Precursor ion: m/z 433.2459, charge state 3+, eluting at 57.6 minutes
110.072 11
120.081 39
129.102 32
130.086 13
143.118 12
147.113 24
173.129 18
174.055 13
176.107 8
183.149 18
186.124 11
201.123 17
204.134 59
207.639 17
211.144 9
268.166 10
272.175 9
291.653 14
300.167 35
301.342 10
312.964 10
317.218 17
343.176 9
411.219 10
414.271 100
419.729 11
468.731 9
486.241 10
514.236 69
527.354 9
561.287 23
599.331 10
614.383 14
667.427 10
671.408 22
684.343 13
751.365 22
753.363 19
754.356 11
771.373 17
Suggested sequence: DARGNLGSLPLGK
Chance of being right: 0.99
Modifications: none | Precursor error: +0.7 ppm | Intensity explained: 66% | Cleavages seen: 9 of 12 | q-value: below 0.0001 | Taxon: Mus musculus | Measured neutral mass: 1296.716 Da
Matched peaks: 414.271 -> y4, 514.236 -> b5, 204.134 -> y2, 129.102 -> y1-H2O, 147.113 -> y1, 671.408 -> y7, 753.363 -> b8-H2O, 183.149 -> internal-LP-CO, 173.129 -> internal-SL-CO, 317.218 -> y3, 207.639 -> y4²⁺, 771.373 -> b8, 201.123 -> internal-SL, 614.383 -> y6, 130.086 -> y1-NH3, 684.343 -> b7, 186.124 -> y2-H2O, 486.241 -> a5, 268.166 -> internal-PLG, 527.354 -> y5, 343.176 -> b3, 211.144 -> internal-LP

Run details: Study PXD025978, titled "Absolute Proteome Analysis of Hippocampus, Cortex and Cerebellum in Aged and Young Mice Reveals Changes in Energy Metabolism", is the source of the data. Source organism: Mus musculus. Sample conditions: strain: C57BL/10J; extract: SDS lysate, MED FASP LysC and trypsin digest. The sample was digested using trypsin. Setup: Q Exactive HF, HCD.